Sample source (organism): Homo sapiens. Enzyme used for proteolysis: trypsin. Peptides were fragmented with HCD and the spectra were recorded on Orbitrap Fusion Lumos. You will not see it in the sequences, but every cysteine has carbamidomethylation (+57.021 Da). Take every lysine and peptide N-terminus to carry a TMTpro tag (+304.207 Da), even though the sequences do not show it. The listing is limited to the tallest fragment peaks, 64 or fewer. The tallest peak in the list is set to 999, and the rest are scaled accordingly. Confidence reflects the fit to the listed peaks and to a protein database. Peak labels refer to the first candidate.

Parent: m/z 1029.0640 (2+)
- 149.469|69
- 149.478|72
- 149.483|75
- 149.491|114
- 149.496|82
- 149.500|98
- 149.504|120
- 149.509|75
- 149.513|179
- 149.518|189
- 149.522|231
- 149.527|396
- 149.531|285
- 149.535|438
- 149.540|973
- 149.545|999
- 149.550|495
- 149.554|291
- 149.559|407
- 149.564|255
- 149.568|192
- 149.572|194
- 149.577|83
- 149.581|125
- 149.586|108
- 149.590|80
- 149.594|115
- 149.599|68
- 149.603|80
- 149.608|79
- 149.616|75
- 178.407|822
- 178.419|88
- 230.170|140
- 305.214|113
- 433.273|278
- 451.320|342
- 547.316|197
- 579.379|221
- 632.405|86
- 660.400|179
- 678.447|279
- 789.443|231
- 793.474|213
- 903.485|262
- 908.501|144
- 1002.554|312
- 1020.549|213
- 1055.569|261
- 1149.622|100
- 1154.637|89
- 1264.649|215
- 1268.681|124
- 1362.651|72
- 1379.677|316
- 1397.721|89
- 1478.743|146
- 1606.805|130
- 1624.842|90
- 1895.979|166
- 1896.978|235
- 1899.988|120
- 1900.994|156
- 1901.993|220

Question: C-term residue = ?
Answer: That is lysine (K).

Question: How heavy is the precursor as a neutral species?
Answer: It is 2056.113 Da, since (m/z − 1.00728) × 2 gives that value.

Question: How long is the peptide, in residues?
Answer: It contains 12 residues.

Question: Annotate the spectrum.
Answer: 451.32 y(1), 579.38 y(2), 678.45 y(3), 793.47 y(4), 908.50 y(5), 1055.57 y(6), 1154.64 y(7), 1268.68 y(8), 1397.72 y(9), 1624.84 y(11), 433.27 b(1), 547.32 b(2), 660.40 b(3), 789.44 b(4), 903.49 b(5), 1002.55 b(6), 1149.62 b(7), 1264.65 b(8), 1379.68 b(9), 1478.74 b(10), 1606.81 b(11), 1362.65 b(9)-NH3, 632.41 a(3), 1020.55 parent-NH3^2, 305.21 tag ion

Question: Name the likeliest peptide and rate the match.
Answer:
  QNLENVFDDVQK (prob. 0.99)

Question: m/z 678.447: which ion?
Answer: What appears at m/z 678.447 is y(3), namely the last 3 residues (VQK), charge 1+.

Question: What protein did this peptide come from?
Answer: Golgin subfamily A member 4 (GOLGA4, Q13439), residues 1829 to 1840.